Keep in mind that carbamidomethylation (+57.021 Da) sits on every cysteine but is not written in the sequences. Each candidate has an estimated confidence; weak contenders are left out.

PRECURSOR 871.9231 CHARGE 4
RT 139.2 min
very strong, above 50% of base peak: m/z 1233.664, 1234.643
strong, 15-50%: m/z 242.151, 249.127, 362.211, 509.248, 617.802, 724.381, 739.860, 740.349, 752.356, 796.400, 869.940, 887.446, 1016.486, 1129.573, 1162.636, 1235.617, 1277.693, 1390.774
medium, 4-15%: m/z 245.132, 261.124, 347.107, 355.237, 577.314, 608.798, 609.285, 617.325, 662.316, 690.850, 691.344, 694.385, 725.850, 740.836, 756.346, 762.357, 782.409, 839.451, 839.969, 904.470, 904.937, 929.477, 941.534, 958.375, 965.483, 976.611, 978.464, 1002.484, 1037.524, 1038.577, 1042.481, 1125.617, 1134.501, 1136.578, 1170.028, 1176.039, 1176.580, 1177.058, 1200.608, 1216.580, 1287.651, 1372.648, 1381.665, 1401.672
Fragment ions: y8+ at 1016.49 | b15++ at 796.40 | y7+ at 887.45 | b14++ at 739.86 | y9+ at 1129.57 | b12++ at 617.80 | y6+ at 724.38 | b16++ at 869.94 | y10+ at 1200.61 | y5+ at 577.31 | y20++ at 1176.58 | b12-H2O+ at 1216.58 | b21-NH3++ at 1134.50 | b12-H2O++ at 608.80 | y11+ at 1287.65 | y12+ at 1401.67 | y26+++ at 1002.48 | b25-NH3++ at 1372.65 | b19++ at 1042.48 | b21+++ at 762.36 | b22-NH3++ at 1170.03
Best candidate: SAALHGLCHDATPFIFSEENSALEYFGEMLK [0.90]
PTMs: only the fixed ones
Formula: C156H230N38O49S2
Theoretical neutral mass: 3483.6115 Da
Precursor mass error: +14.8 ppm
Cleavages seen: 14 of 30
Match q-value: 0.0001
Protein: DNA-directed RNA polymerase I subunit RPA2 (POLR1B, Q9H9Y6)
Residues: 937-967
Order not shown by the fragments: S1-H5, G6-A11, P13-F14, S17-E19, G27-K31

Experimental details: In terms of species, the sample is from Homo sapiens. Sample conditions: strain: HK-2; material: cells; treatment: sodium oxalate. Protease for the digest: trypsin. Fragmentation: HCD; instrument: Q Exactive.